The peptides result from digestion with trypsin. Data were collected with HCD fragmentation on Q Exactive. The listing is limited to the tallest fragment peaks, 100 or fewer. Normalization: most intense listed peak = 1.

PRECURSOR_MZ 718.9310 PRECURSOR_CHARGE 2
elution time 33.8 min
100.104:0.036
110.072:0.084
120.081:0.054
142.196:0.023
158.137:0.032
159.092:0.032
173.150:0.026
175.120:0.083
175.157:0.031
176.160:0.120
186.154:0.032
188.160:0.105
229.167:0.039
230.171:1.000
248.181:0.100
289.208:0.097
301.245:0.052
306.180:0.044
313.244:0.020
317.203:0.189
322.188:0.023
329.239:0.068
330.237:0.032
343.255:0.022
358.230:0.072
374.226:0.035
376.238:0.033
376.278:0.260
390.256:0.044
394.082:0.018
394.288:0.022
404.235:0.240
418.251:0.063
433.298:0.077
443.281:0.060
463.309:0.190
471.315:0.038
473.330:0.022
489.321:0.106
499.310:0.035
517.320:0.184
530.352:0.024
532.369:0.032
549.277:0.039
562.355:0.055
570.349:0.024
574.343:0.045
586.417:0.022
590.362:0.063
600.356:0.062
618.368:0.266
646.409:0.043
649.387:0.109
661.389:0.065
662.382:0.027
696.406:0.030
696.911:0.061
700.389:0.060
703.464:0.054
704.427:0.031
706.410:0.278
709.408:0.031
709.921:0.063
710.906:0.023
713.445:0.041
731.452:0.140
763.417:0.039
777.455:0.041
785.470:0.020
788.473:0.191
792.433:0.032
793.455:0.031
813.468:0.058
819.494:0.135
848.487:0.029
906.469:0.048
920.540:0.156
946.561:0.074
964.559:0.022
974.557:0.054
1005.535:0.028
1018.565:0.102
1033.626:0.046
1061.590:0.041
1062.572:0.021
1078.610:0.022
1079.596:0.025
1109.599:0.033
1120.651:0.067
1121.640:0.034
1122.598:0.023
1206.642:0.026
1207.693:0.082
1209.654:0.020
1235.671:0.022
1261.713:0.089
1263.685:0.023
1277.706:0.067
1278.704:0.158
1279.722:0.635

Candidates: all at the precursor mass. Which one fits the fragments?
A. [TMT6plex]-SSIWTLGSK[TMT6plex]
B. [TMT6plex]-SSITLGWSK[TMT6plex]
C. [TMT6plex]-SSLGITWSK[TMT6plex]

Option B. Matched b and y ion counts: 10 for A, 16 for B and 13 for C.

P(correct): 99%
Ion assignments: 376.278 (y_1); 463.309 (y_2); 649.387 (y_3); 706.410 (y_4); 819.494 (y_5); 920.540 (y_6); 1033.626 (y_7); 1120.651 (y_8); 317.203 (b_1); 404.235 (b_2); 517.320 (b_3); 618.368 (b_4); 731.452 (b_5); 788.473 (b_6); 974.557 (b_7); 1061.590 (b_8); 499.310 (b_3-H2O); 600.356 (b_4-H2O); 713.445 (b_5-H2O); 289.208 (a_1); 376.238 (a_2); 489.321 (a_3); 946.561 (a_7); 709.921 (prec-H2O(2+)); 159.092 (immonium W); 230.171 (intact tag)